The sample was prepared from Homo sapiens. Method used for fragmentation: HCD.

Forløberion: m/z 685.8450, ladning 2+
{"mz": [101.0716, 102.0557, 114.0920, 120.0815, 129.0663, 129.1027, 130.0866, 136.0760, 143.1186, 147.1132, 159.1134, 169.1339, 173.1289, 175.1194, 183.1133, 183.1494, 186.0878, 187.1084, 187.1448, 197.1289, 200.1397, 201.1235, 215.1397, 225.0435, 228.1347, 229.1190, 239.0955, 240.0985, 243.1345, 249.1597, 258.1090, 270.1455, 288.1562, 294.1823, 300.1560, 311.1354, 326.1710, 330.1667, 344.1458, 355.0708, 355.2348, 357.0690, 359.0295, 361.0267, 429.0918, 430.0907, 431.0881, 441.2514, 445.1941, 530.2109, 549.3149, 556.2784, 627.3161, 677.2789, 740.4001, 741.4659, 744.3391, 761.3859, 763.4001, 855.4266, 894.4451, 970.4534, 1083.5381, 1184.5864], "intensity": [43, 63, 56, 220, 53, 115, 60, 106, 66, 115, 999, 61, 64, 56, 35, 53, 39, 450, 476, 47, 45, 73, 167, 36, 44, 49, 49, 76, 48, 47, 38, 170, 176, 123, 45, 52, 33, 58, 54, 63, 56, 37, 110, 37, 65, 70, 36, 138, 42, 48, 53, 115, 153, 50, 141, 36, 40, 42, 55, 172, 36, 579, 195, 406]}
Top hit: SVTLDDLADFFK
Reliability: 0.99
PTMs: none | Molecular formula: C63H95N13O21 | Theoretical neutral mass: 1369.6765 Da | Precursor error: -0.8 ppm | Intensity explained: 74% | Organism: Homo sapiens | Precursor neutral mass: 1369.675 Da | Order not shown by the fragments: S1-V2
Interpreted peaks: [(147.1132, "y_1+"), (294.1823, "y_2+"), (441.2514, "y_3+"), (556.2784, "y_4+"), (627.3161, "y_5+"), (740.4001, "y_6+"), (855.4266, "y_7+"), (970.4534, "y_8+"), (1083.5381, "y_9+"), (1184.5864, "y_10+"), (187.1084, "b_2+"), (288.1562, "b_3+"), (129.1027, "y_1-H2O+"), (130.0866, "y_1-NH3+"), (270.1455, "b_3-H2O+"), (159.1134, "a_2+"), (173.1289, "int VT-CO"), (183.1133, "int VT-H2O"), (187.1448, "int TL-CO"), (197.1289, "int TL-H2O"), (201.1235, "int VT"), (215.1397, "int TL"), (229.1190, "int LD"), (300.1560, "int DLA"), (330.1667, "int TLD"), (344.1458, "int LDD"), (445.1941, "int TLDD"), (120.0815, "Imm-F")]